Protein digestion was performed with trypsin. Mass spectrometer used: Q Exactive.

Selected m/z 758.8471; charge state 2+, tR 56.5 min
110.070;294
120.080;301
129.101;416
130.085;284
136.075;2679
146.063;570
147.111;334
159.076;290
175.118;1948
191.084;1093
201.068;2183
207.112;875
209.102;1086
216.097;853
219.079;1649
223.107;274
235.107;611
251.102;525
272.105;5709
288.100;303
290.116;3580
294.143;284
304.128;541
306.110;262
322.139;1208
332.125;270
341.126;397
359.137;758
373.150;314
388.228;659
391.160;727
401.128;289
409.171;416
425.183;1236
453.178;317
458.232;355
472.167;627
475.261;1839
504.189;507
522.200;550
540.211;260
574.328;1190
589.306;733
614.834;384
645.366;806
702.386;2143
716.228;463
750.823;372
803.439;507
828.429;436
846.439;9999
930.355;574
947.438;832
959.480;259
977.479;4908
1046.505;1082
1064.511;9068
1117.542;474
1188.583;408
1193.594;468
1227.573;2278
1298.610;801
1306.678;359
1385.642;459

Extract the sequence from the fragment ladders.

Taking the precursor at m/z 758.8471 with its charge of 2+, we get a neutral mass of 1515.680 Da.

y ions, from the C-terminus, starting at water plus a proton (19.018):
y1 175.118: +156.100 = R
y ion 388.228: +213.110 = tentatively G + R, or N + V, order unknown
y ion 475.261: +87.033 = S
y ion 574.328: +99.067 = V
y ion 645.366: +71.038 = A
y ion 702.386: +57.020 = G
y ion 846.439: +144.053 = tentatively G + S, order unknown
y ion 977.479: +131.040 = M
y ion 1064.511: +87.032 = S
y ion 1227.573: +163.062 = Y
y ion 1298.610: +71.037 = A
y ion 1385.642: +87.032 = S
What is left from the last y ion to MH+: 131.04 = M

b-ion ladder, read starting at the N-terminus, from a single proton (1.007):
b2 219.079: +218.072 = tentatively A + M(+15.99), or M + S, order unknown
b3 290.116: +71.037 = A
b4 453.178: +163.062 = Y
b5 540.211: +87.033 = S

Reading, N- to C-terminus: MSAYSM{144.053}GAVS{213.110}R (unresolved stretches are given as masses).

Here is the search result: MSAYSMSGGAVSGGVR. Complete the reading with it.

144.053 = SG (calculated 144.053)
213.110 = GGV (calculated 213.111)
Its calculated mass is 1515.681 Da, and the precursor gives 1515.680.

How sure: confident
Peak labels: imm Y = 136.075; int. SA = 159.076; y1 = 175.118; a2 = 191.084; b2-H2O = 201.068; int. AY-CO = 207.112; b2 = 219.079; int. YS-CO = 223.107; int. AY = 235.107; int. YS = 251.102; b3-H2O = 272.105; int. SMS-H2O = 288.100; b3 = 290.116; int. SAY-H2O = 304.128; int. SMS = 306.110; int. SAY = 322.139; y4 = 388.228; int. SAYS = 409.171; a4 = 425.183; b4 = 453.178; y5-NH3 = 458.232; y5 = 475.261; b5-H2O = 522.200; b5 = 540.211; y6 = 574.328; y7 = 645.366; y8 = 702.386; y10-H2O = 828.429; y10 = 846.439; y11 = 977.479; y12-H2O = 1046.505; y12 = 1064.511; y13 = 1227.573; y14 = 1298.610; y15 = 1385.642